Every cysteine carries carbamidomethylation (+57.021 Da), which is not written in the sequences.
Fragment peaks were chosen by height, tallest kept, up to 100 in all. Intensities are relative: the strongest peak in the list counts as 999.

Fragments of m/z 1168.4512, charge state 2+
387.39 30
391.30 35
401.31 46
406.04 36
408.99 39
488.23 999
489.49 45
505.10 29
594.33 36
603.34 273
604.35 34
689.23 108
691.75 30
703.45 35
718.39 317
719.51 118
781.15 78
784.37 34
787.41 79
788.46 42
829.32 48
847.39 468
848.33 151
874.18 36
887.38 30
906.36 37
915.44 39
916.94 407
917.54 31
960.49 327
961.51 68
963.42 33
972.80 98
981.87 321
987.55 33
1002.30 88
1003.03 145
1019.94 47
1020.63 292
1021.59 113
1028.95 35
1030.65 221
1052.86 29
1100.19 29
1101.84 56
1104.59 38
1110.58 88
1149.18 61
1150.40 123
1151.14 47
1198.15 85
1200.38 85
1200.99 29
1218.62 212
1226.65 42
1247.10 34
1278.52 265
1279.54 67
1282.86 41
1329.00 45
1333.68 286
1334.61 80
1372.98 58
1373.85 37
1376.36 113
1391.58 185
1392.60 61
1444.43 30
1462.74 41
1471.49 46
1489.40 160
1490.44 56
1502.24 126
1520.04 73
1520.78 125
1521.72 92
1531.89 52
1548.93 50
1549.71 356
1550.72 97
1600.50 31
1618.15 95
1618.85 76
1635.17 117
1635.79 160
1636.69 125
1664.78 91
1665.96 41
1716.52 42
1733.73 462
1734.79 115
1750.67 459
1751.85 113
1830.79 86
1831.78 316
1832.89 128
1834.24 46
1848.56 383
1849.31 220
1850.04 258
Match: IYEVS(ph)DSEDEELEDDPSER
Chance of being right: 98%
Formula: C92H139N22O47P | Calculated monoisotopic mass: 2334.8901 Da | Matched intensity: 69% | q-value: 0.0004
Explained peaks: 391.30 = y3, 488.23 = y4, 603.34 = y5, 718.39 = y6, 847.39 = y7, 960.49 = y8, 1218.62 = y10, 1333.68 = y11, 1462.74 = y12, 1549.71 = y13, 1664.78 = y14, 1831.78 = y15, 1030.65 = y17^2, 787.41 = b6, 1376.36 = b11, 1489.40 = b12, 1618.85 = b13, 1848.56 = b15, 829.32 = y7-H2O, 981.87 = y17-H3PO4^2, 689.23 = b6-H3PO4, 1020.63 = b9-H3PO4, 1278.52 = b11-H3PO4, 1391.58 = b12-H3PO4, 1471.49 = b12-H2O, 1520.78 = b13-H3PO4, 1635.79 = b14-H3PO4, 1750.67 = b15-H3PO4, 1830.79 = b15-H2O, 1733.73 = b14 or y15-H3PO4, 604.35 = y5 M+1, 719.51 = y6 M+1, 788.46 = b6 M+1, 848.33 = y7 M+1, 961.51 = y8 M+1, 1021.59 = b9-H3PO4 M+1, 1279.54 = b11-H3PO4 M+1, 1334.61 = y11 M+1, 1392.60 = b12-H3PO4 M+1, 1490.44 = b12 M+1, 1521.72 = b13-H3PO4 M+1, 1550.72 = y13 M+1, 1636.69 = b14-H3PO4 M+1, 1665.96 = y14 M+1, 1751.85 = b15-H3PO4 M+1

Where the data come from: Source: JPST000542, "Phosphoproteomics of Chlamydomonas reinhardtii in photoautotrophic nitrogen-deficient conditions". The sample: organism: Chlamydomonas reinhardtii; material: cells; medium: photoautotrophic, nitrogen-deficient, air with 5% CO2. The digesting enzyme was trypsin. Instrument: LTQ Orbitrap. Fragment masses are of low resolution, good to about 0.5 m/z.